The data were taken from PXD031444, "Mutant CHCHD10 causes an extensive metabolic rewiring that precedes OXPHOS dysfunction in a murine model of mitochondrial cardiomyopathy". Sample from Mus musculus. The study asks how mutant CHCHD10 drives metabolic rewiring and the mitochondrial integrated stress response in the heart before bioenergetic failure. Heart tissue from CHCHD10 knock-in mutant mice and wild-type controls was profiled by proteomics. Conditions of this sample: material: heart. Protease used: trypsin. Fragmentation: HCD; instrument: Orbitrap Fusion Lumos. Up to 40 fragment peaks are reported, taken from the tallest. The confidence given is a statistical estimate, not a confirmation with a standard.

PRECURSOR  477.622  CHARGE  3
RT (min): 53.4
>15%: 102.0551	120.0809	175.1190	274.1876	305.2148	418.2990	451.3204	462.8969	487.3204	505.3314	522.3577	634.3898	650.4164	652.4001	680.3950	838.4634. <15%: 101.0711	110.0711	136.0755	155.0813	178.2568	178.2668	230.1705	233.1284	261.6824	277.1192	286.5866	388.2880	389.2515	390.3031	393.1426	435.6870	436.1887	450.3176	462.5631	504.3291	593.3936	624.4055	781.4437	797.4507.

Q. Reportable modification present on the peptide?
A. Yes, record a TMTpro tag on the N-terminus and a TMTpro tag on K8.

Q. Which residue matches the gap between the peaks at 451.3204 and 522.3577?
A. Observed difference: 71.0373. Matching residue: alanine (A). Residue mass: 71.0371.

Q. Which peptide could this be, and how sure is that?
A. (+304.21)-LSFEGAAK(+304.21)
Confidence in the match: secure

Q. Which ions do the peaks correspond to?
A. 451.3204 (y1), 522.3577 (y2), 505.3314 (b2), 652.4001 (b3), 120.0809 (imm. F), 838.4634 (b5), 418.2990 (b1), 487.3204 (b2-H2O), 102.0551 (imm. E), 650.4164 (y4), 305.2148 (cleaved tag), 634.3898 (b3-H2O), 781.4437 (b4), 624.4055 (a3), 390.3031 (a1), 277.1192 (int(FE)), 593.3936 (y3), 261.6824 (y2²⁺)

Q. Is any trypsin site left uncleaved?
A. None present.